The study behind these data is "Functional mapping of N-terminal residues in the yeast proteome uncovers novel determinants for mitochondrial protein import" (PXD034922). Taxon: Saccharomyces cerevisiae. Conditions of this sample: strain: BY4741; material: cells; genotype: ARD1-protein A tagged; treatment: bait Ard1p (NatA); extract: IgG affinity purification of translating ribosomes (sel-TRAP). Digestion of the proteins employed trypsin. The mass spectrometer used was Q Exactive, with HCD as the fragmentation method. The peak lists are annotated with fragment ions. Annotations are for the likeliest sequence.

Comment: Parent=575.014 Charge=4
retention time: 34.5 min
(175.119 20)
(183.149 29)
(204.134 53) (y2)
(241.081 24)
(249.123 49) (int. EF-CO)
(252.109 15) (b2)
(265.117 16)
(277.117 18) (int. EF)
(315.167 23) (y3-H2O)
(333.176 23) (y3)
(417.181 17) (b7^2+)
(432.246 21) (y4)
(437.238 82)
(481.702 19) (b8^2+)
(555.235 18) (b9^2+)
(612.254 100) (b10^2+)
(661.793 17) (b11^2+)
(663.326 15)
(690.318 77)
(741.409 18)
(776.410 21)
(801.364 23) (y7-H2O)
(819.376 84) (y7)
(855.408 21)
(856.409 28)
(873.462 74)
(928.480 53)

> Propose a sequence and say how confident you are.
HNEIDHSEFNVGVEEEVEGK (prob. 0.99)